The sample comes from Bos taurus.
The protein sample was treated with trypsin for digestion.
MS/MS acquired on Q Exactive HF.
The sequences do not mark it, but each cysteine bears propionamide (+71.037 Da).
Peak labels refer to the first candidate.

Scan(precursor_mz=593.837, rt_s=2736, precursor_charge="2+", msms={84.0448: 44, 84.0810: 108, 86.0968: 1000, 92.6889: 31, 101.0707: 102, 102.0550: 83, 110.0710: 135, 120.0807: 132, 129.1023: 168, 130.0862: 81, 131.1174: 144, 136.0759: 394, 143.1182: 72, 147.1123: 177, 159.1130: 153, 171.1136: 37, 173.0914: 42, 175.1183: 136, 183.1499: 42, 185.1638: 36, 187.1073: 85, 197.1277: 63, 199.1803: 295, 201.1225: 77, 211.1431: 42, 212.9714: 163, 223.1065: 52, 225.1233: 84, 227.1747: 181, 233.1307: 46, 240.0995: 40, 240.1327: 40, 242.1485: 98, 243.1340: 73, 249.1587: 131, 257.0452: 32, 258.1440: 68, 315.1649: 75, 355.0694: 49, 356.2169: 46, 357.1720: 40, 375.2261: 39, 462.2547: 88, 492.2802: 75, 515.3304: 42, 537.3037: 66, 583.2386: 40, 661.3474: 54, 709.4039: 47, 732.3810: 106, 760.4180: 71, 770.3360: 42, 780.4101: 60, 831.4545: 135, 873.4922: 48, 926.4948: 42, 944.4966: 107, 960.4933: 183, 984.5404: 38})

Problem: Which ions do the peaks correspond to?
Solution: 147.1123 y1, 375.2261 y3, 462.2547 y4, 732.3810 y7, 831.4545 y8, 960.4933 y9, 227.1747 b2, 356.2169 b3, 129.1023 y1-H2O, 130.0862 y1-NH3, 258.1440 y2-H2O, 199.1803 a2, 84.0448 E-H2O immonium, 84.0810 K-NH3 immonium, 86.0968 L/I immonium, 102.0550 E immonium

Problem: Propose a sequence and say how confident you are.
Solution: LLEVNGVSVEK
Assignment confidence: very strong
Alternative assignments: none in contention